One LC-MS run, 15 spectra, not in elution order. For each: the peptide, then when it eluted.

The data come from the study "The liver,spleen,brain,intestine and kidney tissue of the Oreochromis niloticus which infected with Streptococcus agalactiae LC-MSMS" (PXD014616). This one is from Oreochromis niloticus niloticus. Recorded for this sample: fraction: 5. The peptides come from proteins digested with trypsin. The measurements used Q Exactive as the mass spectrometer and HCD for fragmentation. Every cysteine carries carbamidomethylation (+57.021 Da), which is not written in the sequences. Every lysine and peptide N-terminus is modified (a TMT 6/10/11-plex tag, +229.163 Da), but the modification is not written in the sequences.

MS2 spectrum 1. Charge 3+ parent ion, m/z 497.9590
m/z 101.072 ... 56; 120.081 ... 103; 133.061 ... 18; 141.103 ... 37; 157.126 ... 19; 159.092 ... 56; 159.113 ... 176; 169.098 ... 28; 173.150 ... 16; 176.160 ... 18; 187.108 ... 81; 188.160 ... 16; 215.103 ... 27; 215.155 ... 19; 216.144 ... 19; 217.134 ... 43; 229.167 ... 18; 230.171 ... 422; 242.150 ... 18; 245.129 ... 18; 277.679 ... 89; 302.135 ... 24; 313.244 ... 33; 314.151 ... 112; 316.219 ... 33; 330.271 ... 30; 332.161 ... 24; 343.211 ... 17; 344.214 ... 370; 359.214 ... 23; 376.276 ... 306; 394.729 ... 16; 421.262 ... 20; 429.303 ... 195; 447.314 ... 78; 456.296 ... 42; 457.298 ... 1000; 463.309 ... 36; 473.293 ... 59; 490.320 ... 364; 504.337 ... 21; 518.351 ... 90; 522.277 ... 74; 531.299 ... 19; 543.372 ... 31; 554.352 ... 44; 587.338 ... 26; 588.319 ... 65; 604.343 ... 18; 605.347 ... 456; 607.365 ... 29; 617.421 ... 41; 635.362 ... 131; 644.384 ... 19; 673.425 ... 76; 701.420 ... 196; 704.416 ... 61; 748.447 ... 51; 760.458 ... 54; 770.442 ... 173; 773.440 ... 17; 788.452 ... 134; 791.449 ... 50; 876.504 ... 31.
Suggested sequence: NLPFSVDNK [0.99]
Peak annotations:
457.30,b2
605.35,y3
230.17,whole tag
344.21,b1
490.32,y2
376.28,y1
701.42,b4
429.30,a2
159.11,internal-SV-CO
770.44,b5-H2O
788.45,b5
314.15,internal-PFS-H2O
120.08,immonium F
187.11,internal-SV
673.43,a4
588.32,y3-NH3
704.42,y4
473.29,y2-NH3
760.46,a5
791.45,y5
554.35,b3
217.13,internal-PF-CO
316.22,a1
169.10,internal-SV-H2O
215.10,internal-VD
587.34,y3-H2O
332.16,internal-PFS
302.14,internal-SVD
245.13,internal-PF
773.44,y5-H2O
Retention time: 58.4 min

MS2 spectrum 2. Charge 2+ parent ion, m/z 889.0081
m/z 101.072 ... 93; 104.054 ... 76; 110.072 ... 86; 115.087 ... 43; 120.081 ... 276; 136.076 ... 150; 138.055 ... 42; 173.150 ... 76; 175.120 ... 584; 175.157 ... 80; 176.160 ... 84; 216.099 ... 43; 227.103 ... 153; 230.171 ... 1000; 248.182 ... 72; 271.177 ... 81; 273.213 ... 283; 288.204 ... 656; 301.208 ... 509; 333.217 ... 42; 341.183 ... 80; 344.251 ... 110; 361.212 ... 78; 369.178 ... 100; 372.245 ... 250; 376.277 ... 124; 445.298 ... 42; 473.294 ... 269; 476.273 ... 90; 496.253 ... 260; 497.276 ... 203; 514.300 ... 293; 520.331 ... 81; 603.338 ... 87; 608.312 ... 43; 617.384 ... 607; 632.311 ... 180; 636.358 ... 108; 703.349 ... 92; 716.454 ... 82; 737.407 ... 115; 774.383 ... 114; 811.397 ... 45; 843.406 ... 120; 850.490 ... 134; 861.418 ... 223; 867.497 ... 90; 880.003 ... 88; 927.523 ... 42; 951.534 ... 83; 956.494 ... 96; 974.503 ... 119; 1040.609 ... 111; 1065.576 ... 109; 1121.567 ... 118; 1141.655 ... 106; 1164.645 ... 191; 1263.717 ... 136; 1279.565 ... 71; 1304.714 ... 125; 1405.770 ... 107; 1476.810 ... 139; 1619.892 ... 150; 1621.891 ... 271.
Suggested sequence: AATYTLTNVVPEIR [0.99]
Peak annotations:
230.17,whole tag
288.20,y2
175.12,y1
301.21,b1
514.30,y4
273.21,a1
473.29,b3
372.25,b2
497.28,y4-NH3
1164.65,b9
227.10,internal-PE
136.08,immonium Y
1476.81,y13
1263.72,b10
850.49,b6
1304.71,y11
737.41,b5
1040.61,y9
344.25,a2
1065.58,b8
636.36,b4
1405.77,y12
1141.66,y10
880.00,prec-H2O^2
951.53,b7
271.18,y2-NH3
216.10,internal-TN
927.52,y8
445.30,a3
Retention time: 68.4 min

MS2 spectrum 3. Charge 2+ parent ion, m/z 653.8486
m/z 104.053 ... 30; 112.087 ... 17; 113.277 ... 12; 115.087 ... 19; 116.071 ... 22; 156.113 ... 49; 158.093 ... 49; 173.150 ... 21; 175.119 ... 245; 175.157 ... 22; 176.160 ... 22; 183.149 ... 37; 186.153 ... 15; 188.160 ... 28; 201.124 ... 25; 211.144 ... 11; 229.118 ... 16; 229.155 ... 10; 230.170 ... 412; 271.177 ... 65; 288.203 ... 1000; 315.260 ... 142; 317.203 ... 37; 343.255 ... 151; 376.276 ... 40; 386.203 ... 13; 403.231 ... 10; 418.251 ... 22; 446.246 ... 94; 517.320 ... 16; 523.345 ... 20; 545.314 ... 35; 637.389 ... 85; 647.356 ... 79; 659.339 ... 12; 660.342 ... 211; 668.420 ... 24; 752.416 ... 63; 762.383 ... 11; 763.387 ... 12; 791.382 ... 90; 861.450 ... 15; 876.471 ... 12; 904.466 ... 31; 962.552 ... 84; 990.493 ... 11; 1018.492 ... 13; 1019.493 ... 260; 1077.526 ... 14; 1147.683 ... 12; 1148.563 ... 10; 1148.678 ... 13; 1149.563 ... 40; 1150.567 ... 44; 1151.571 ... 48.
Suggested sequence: SEVDMLDIR [0.99]
Peak annotations:
288.20,y2
230.17,whole tag
1019.49,b7
175.12,y1
660.34,b4
446.25,b2
791.38,b5
647.36,y5
271.18,y2-NH3
158.09,y1-NH3
317.20,b1
545.31,b3
904.47,b6
104.05,immonium M
201.12,internal-EV-CO
418.25,a2
112.09,immonium R-NH3
229.12,internal-EV
517.32,a3
861.45,y7
386.20,y3-NH3
763.39,a5
876.47,a6
762.38,y6
990.49,y8
403.23,y3
Retention time: 57.9 min

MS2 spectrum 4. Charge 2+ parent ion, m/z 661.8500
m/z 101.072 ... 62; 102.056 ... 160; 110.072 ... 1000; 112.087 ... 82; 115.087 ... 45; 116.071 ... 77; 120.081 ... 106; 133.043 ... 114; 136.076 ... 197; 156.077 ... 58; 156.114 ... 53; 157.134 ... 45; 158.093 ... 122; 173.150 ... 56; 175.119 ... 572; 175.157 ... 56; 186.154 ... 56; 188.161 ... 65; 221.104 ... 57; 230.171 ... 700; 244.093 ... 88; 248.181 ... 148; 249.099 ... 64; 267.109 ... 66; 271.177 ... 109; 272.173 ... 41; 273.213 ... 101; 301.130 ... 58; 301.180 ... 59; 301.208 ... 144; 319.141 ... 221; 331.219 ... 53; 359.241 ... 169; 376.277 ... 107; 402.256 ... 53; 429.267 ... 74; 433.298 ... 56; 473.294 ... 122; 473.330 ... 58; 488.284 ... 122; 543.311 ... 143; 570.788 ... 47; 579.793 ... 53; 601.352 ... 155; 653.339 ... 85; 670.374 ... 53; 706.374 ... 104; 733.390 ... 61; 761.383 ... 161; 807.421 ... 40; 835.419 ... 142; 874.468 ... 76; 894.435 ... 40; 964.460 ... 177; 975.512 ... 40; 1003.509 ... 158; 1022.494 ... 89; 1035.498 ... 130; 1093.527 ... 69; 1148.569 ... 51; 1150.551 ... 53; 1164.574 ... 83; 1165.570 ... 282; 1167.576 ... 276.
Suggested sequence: AQNYEEALR [0.99]
Peak annotations:
230.17,whole tag
175.12,y1
136.08,immonium Y
964.46,b6
359.24,y3
102.06,immonium E
301.21,b1
543.31,b3
835.42,b5
1035.50,b7
488.28,y4
158.09,y1-NH3
271.18,y2-NH3
706.37,b4
273.21,a1
1022.49,y8
653.34,prec-NH3^2
112.09,immonium R-NH3
429.27,b2
101.07,immonium Q
894.44,y7
807.42,a5
Retention time: 39.0 min

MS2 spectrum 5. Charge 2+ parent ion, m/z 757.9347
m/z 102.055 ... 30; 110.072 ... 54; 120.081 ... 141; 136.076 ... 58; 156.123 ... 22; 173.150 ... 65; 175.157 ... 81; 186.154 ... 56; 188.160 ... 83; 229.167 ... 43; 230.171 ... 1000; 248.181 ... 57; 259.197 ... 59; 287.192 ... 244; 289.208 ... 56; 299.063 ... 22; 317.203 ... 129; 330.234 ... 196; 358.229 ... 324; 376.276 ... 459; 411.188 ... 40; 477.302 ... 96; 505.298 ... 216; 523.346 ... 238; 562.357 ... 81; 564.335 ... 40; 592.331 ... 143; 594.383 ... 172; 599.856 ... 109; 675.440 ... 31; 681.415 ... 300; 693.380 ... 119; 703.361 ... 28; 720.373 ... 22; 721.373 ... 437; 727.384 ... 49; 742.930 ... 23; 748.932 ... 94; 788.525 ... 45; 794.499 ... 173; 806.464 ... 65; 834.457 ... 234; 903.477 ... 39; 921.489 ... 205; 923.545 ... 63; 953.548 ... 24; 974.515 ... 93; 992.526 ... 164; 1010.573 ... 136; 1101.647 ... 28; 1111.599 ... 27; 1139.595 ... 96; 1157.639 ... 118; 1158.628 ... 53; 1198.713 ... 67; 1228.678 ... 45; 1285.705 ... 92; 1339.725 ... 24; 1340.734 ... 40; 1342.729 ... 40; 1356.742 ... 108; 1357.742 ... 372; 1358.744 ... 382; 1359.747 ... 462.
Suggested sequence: GAFSEISAFK [0.99]
Peak annotations:
230.17,whole tag
376.28,y1
721.37,b5
358.23,b2
681.42,y4
287.19,b1
523.35,y2
834.46,b6
505.30,b3
921.49,b7
330.23,a2
794.50,y5
594.38,y3
992.53,b8
592.33,b4
120.08,immonium F
1010.57,y7
693.38,a5
1157.64,y8
1139.60,b9
477.30,a3
748.93,prec-H2O^2
974.52,b8-H2O
806.46,a6
923.55,y6
259.20,a1
1228.68,y9
564.34,a4
903.48,b7-H2O
102.06,immonium E
703.36,b5-H2O
1111.60,a9
Retention time: 68.7 min

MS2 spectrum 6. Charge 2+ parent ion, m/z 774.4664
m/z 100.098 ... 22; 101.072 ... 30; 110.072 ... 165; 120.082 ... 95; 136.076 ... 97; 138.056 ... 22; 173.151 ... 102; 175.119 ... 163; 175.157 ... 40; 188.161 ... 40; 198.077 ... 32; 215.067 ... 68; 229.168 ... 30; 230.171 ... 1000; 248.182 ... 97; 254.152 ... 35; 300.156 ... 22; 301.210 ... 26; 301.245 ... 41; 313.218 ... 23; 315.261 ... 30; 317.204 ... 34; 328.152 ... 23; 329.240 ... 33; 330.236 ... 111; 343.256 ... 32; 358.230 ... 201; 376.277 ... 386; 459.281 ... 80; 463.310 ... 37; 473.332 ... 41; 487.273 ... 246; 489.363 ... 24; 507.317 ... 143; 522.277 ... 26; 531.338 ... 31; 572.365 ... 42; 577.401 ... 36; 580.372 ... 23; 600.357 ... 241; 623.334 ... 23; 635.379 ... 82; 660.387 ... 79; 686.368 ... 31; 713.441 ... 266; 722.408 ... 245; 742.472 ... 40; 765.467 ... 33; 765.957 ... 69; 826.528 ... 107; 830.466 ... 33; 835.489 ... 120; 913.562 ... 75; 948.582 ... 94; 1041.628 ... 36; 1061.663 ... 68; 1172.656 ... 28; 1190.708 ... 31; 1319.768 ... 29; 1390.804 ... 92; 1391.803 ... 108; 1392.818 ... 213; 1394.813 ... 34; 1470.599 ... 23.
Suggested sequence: QELLLSQMK [0.99]
Peak annotations:
230.17,whole tag
376.28,y1
713.44,b4
487.27,b2
722.41,y4
600.36,b3
358.23,b1
507.32,y2
835.49,y5
330.24,a1
826.53,b5
948.58,y6
635.38,y3
459.28,a2
913.56,b6
765.96,prec-NH3^2
1061.66,y7
572.37,a3
1041.63,b7
765.47,prec-H2O^2
531.34,y7^2
1190.71,y8
101.07,immonium Q
1172.66,b8
Retention time: 61.7 min

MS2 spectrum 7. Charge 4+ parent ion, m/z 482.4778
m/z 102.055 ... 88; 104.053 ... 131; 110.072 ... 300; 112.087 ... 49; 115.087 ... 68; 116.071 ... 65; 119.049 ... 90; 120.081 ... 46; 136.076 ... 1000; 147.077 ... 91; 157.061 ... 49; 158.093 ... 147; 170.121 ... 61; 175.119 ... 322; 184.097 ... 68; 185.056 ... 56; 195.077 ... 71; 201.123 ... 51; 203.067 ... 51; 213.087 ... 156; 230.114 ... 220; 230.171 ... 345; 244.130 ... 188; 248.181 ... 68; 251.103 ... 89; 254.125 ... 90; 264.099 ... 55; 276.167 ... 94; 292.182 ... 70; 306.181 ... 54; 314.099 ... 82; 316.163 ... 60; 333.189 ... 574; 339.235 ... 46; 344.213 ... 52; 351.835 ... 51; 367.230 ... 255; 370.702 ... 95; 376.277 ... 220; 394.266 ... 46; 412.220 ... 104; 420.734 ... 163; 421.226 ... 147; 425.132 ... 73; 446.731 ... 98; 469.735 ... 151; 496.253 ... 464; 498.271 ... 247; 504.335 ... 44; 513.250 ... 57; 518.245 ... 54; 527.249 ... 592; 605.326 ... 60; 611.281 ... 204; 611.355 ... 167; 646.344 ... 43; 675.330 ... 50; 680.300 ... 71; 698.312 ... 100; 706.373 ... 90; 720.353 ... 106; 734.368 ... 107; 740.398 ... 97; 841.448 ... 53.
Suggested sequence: HMLEM(ox)NDLSDYGTR [0.99]
Peak annotations:
136.08,immonium Y
333.19,y3
496.25,y4
230.17,whole tag
175.12,y1
110.07,immonium H
367.23,b1
498.27,b2
611.28,y5
611.36,b3
158.09,y1-NH3
104.05,immonium M
698.31,y6
740.40,b4
370.70,b4^2
276.17,y2
102.06,immonium E
680.30,y6-H2O
316.16,y3-NH3
185.06,internal-SD-H2O
306.18,b3^2
203.07,internal-SD
201.12,internal-LS
112.09,immonium R-NH3
339.24,a1
Retention time: 34.8 min

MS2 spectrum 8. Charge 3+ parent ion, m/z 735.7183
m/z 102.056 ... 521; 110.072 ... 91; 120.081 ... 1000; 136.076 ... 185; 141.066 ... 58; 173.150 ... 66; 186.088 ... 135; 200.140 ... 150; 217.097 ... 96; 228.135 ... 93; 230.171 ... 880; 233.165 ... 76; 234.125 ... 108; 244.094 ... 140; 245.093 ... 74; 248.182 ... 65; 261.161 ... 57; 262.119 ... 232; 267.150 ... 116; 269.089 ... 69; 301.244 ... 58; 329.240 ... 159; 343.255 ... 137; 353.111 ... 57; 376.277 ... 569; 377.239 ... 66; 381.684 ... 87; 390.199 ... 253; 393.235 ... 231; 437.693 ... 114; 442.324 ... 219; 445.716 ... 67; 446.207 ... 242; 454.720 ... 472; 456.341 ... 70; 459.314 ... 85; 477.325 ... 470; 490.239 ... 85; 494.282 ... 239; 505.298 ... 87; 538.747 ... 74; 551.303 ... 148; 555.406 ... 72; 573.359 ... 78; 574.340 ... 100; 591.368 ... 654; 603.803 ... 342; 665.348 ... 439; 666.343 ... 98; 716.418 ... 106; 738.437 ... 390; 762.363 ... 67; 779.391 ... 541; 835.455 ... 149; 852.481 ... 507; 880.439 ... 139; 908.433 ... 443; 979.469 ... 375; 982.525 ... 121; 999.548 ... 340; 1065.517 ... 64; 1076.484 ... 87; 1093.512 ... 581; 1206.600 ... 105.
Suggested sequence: YTGNNEANLFNFNTK [0.99]
Peak annotations:
120.08,immonium F
230.17,whole tag
591.37,y3
1093.51,b8
376.28,y1
779.39,b5
102.06,immonium E
852.48,y5
477.33,y2
908.43,b6
665.35,b4
738.44,y4
979.47,b7
999.55,y6
494.28,b2
262.12,internal-FN
393.24,b1
136.08,immonium Y
200.14,internal-NL-CO
835.46,y5-NH3
551.30,b3
244.09,internal-NE
880.44,a6
186.09,internal-AN
982.53,y6-NH3
234.13,internal-FN-CO
1206.60,b9
574.34,y3-NH3
228.14,internal-NL
1076.48,b8-NH3
459.31,y2-H2O
573.36,y3-H2O
233.17,internal-LF-CO
762.36,b5-NH3
1065.52,a8
261.16,internal-LF
Retention time: 69.9 min

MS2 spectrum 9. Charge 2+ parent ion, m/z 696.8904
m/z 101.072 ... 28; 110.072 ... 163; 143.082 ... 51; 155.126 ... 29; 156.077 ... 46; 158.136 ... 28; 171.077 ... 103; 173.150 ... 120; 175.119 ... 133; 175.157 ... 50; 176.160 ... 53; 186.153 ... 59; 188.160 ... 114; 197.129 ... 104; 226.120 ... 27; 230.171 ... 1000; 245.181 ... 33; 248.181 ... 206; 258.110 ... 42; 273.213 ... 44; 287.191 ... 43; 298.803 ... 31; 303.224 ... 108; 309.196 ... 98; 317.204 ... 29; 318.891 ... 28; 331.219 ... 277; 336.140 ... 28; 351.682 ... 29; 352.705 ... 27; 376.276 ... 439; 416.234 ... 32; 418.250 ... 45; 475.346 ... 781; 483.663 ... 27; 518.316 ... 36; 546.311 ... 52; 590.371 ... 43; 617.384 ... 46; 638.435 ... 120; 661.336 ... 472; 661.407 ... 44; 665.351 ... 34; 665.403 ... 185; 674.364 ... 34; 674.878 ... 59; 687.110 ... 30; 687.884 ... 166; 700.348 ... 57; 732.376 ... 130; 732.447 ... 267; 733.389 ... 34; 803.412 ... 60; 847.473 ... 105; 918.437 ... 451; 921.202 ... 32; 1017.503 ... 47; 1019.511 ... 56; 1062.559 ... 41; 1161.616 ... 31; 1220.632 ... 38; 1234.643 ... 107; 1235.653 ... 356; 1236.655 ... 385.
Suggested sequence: TSQDAADVK [0.99]
Peak annotations:
230.17,whole tag
475.35,y2
661.34,b4
918.44,b7
376.28,y1
331.22,b1
732.45,y5
687.88,prec-H2O^2
732.38,b5
303.22,a1
847.47,y6
803.41,b6
546.31,b3
143.08,internal-AA
1017.50,b8
418.25,b2
661.41,y4
590.37,y3
258.11,internal-DAA
1062.56,y8
518.32,a3
101.07,immonium Q
Retention time: 26.3 min

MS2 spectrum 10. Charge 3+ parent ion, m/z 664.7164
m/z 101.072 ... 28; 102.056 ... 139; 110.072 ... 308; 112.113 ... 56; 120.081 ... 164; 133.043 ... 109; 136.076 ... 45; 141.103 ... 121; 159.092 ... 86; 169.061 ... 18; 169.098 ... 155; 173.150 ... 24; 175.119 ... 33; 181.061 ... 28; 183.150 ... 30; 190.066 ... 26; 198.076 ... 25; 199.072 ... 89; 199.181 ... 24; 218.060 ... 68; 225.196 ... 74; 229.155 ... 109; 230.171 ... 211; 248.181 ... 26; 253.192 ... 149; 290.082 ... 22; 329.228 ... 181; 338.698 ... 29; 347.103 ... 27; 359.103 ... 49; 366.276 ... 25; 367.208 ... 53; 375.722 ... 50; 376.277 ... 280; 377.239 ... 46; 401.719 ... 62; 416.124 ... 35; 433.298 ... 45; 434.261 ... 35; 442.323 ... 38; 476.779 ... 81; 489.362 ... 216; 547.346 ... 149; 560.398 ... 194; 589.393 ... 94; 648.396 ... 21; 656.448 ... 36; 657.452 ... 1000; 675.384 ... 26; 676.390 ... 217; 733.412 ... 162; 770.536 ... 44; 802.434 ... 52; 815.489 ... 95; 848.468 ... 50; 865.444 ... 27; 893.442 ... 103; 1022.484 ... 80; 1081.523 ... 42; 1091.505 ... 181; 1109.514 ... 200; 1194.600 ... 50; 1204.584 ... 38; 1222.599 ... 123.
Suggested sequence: FGLEGCESLIPALK [0.99]
Peak annotations:
657.45,y4
376.28,y1
676.39,b4
489.36,y2
230.17,whole tag
1109.51,b8
560.40,y3
329.23,y4^2
1091.51,b8-H2O
120.08,immonium F
733.41,b5
169.10,internal-PA
547.35,b3
102.06,immonium E
1222.60,b9
141.10,internal-PA-CO
133.04,immonium C(cam)
893.44,b6
1022.48,b7
218.06,internal-GC
1194.60,a9
377.24,b1
770.54,y5
1081.52,a8
1204.58,b9-H2O
434.26,b2
865.44,a6
347.10,internal-EGC
190.07,internal-GC-CO
290.08,internal-CE
648.40,a4
Retention time: 83.1 min

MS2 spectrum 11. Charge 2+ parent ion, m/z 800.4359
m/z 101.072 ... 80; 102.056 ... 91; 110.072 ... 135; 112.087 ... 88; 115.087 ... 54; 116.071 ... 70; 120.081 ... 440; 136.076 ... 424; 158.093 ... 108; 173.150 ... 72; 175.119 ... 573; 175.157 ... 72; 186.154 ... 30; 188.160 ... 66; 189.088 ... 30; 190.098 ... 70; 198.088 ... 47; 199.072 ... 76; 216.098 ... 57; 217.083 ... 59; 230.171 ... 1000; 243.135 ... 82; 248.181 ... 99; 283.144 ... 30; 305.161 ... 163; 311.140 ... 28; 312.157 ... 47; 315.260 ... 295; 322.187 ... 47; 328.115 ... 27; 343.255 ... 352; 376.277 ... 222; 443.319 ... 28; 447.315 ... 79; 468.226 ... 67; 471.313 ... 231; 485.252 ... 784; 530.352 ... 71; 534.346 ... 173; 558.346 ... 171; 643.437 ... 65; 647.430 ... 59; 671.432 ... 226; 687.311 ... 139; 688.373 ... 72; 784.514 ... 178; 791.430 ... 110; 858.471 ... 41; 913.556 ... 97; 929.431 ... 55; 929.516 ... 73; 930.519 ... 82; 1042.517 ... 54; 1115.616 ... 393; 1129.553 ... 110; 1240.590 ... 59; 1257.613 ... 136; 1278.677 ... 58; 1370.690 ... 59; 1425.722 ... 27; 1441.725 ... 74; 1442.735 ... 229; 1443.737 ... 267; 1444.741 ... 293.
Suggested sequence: LQSLLESDYFR [0.99]
Peak annotations:
230.17,whole tag
485.25,y3
175.12,y1
120.08,immonium F
136.08,immonium Y
1115.62,b8
343.26,b1
315.26,a1
471.31,b2
671.43,b4
784.51,b5
558.35,b3
305.16,y2-NH3
687.31,y5
1257.61,y10
791.43,prec-H2O^2
1129.55,y9
158.09,y1-NH3
913.56,b6
102.06,immonium E
112.09,immonium R-NH3
243.14,internal-LE
101.07,immonium Q
199.07,internal-ES-H2O
530.35,a3
468.23,y3-NH3
643.44,a4
1240.59,y10-NH3
217.08,internal-ES
1278.68,b9
216.10,internal-QS
929.43,y7
1042.52,y8
322.19,y2
198.09,internal-QS-H2O
283.14,internal-YF-CO
189.09,internal-ES-CO
311.14,internal-YF
443.32,a2
Retention time: 82.3 min

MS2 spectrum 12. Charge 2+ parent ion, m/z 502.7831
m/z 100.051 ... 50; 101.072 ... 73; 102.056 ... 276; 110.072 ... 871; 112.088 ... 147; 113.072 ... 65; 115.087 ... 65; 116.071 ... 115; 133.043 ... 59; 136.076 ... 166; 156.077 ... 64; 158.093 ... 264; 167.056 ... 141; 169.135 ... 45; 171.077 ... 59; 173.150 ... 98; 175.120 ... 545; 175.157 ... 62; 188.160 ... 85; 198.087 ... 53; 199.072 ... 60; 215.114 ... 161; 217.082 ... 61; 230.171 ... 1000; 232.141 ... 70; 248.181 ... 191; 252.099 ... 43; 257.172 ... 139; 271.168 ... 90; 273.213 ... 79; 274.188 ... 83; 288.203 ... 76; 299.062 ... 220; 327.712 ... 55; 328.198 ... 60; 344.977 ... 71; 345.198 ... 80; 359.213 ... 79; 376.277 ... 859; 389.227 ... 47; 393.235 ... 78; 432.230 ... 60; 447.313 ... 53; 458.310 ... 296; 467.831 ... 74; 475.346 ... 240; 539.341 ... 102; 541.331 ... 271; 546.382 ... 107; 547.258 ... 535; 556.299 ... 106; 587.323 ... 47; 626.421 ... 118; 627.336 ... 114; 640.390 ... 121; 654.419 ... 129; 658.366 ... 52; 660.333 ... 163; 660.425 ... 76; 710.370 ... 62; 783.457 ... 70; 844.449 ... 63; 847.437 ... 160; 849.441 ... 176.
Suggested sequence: DSDIIGR [0.98]
Peak annotations:
230.17,whole tag
175.12,y1
547.26,b3
458.31,y4
158.09,y1-NH3
215.11,y2-NH3
112.09,immonium R-NH3
345.20,b1
232.14,y2
432.23,b2
328.20,y3-NH3
Retention time: 30.3 min

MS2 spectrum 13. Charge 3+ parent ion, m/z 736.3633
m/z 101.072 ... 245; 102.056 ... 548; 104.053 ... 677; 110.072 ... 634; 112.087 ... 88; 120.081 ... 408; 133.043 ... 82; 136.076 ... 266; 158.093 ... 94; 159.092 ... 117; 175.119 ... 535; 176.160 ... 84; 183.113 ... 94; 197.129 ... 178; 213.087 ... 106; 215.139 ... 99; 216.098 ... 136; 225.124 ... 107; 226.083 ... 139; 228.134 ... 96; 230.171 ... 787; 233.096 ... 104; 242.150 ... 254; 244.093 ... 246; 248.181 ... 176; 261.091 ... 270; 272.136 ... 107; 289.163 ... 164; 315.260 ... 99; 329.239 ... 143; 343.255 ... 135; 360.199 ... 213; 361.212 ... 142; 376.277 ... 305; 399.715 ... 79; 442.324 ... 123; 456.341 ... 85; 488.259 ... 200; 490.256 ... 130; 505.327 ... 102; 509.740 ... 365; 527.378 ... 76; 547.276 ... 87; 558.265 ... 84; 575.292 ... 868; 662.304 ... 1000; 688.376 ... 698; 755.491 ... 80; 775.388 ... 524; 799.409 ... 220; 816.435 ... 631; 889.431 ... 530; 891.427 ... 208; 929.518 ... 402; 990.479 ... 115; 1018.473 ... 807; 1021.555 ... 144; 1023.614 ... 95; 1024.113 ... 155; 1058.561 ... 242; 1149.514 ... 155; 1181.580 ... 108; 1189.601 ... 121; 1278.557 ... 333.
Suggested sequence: MEGDLNEMEIQLSQANR [0.99]
Peak annotations:
662.30,b4
575.29,y5
1018.47,b7
230.17,whole tag
688.38,y6
104.05,immonium M
816.44,y7
102.06,immonium E
175.12,y1
889.43,b6
775.39,b5
929.52,y8
1278.56,b9
261.09,internal-EM
242.15,internal-IQ
244.09,internal-NE
101.07,immonium Q
1058.56,y9
799.41,y7-NH3
360.20,y3
488.26,y4
289.16,y2
1149.51,b8
361.21,b1
226.08,internal-NE-H2O
216.10,internal-SQ
490.26,b2
1189.60,y10
990.48,a7
272.14,y2-NH3
233.10,internal-EM-CO
228.13,internal-LN
158.09,y1-NH3
112.09,immonium R-NH3
547.28,b3
558.27,y5-NH3
399.72,y7-H2O^2
Retention time: 74.9 min

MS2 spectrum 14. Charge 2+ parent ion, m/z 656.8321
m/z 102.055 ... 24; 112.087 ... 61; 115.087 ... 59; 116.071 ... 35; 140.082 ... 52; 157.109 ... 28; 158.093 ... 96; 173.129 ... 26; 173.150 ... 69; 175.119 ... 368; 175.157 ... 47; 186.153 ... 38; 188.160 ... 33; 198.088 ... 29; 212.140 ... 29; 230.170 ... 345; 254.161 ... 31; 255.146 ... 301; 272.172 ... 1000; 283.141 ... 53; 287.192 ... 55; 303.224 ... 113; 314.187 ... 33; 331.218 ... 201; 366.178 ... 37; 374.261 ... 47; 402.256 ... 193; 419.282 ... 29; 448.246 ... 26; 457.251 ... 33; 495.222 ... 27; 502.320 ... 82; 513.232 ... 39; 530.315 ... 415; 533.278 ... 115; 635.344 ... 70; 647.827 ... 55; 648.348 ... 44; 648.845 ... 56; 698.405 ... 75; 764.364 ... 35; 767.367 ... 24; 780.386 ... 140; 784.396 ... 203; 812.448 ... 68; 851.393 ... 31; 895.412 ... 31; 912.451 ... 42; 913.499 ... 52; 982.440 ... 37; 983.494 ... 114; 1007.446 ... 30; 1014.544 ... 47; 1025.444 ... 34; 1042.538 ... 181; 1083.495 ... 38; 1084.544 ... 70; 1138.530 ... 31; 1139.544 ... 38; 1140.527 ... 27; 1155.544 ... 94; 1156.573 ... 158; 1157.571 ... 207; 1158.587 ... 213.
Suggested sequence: TSDSSGSSSIR [0.99]
Peak annotations:
175.12,y1
230.17,whole tag
331.22,b1
780.39,y8
533.28,b3
303.22,a1
158.09,y1-NH3
112.09,immonium R-NH3
647.83,prec-H2O^2
982.44,y10
764.36,b6
895.41,y9
851.39,b7
1007.45,b9-H2O
157.11,y1-H2O
Likely interfering peptide: TAQPANTEPR [z=2] - y2 272.17, b2 402.26, b3 530.32, b5 698.41, y7 784.40, b6 812.45, y8 912.45, b7 913.50, y9 983.49, b8 1042.54
Retention time: 14.9 min

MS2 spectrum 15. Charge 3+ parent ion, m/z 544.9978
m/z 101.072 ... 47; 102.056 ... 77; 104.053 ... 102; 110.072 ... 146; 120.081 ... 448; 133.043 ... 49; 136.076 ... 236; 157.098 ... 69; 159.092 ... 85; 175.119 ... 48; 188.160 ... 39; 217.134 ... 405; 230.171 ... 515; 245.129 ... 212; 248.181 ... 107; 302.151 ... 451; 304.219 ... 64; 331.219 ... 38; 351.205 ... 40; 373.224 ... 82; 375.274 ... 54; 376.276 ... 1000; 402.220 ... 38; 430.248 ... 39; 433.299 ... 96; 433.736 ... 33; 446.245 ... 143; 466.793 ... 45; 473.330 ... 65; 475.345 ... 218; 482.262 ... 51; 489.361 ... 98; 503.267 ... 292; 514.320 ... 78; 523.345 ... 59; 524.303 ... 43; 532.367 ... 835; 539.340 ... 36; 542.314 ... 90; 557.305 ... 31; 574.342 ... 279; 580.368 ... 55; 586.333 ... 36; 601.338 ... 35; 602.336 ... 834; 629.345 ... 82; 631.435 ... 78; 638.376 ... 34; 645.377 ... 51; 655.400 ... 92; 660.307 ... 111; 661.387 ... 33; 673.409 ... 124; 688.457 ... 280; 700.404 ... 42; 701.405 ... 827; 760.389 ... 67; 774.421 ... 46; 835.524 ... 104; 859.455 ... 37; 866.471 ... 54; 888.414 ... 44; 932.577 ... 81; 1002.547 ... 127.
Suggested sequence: TDGVVPFGVGVK [0.99]
Peak annotations:
376.28,y1
532.37,y3
602.34,b4
701.41,b5
230.17,whole tag
302.15,internal-PFG
120.08,immonium F
217.13,internal-PF-CO
503.27,b3
688.46,y5
574.34,a4
475.35,y2
245.13,internal-PF
446.25,b2
1002.55,b8
673.41,a5
835.52,y6
932.58,y7
631.44,y4
157.10,internal-GV
466.79,y7^2
331.22,b1
Retention time: 65.8 min